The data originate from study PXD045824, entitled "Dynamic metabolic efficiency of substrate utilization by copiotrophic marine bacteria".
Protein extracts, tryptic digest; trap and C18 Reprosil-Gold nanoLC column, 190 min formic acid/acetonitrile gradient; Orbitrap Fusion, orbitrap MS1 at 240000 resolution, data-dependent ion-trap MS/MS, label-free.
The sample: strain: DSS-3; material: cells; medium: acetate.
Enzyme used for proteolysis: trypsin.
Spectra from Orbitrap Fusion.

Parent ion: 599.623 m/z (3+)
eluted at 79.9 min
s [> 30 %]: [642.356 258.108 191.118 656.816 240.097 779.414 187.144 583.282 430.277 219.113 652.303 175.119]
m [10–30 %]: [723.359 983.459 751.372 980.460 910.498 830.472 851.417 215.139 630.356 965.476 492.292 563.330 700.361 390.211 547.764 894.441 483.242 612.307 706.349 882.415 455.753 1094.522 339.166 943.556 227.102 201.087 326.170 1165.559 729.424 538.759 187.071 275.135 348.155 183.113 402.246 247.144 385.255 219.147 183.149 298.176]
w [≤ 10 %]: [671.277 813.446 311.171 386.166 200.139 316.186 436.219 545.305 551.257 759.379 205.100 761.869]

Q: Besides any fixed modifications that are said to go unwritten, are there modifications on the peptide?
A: No, none.

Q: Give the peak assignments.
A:
* 175.119 = y1 +R
* 430.277 = y4 +LAA
* 545.305 = y5 +D
* 642.356 = y6 +P
* 779.414 = y7 +H
* 390.211 = y7^2+
* 894.441 = y8 +D
* 965.476 = y9 +A
* 483.242 = y9^2+
* 1094.522 = y10 +E
* 547.764 = y10^2+
* 1165.559 = y11 +A
* 583.282 = y11^2+
* 656.816 = y12^2+ +F
* 706.349 = y13^2+ +V
* 258.108 = b3 +GAE
* 386.166 = b4 +Q
* 538.759 = y10-H2O^2+
* 761.869 = y14-NH3^2+
* 240.097 = b3-H2O
* 187.071 = int. AD
* 191.118 = int. FA-CO
* 201.087 = int. AE
* 219.113 = int. FA
* 219.147 = int. VF-CO
* 247.144 = int. VF
* 326.170 = int. PDL
* 348.155 = int. FAE

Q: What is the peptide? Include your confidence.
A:
1. GAEQVFAEADHPDLAAR: near certain, 99%

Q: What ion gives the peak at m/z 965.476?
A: The ion y9 gives the peak at m/z 965.476; it corresponds to the last 9 residues (ADHPDLAAR), charge 1+.

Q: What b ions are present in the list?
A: b3 and b4.

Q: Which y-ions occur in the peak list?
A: y1, y4, y5, y6, y7, y8, y9, y10, y11, y12 and y13.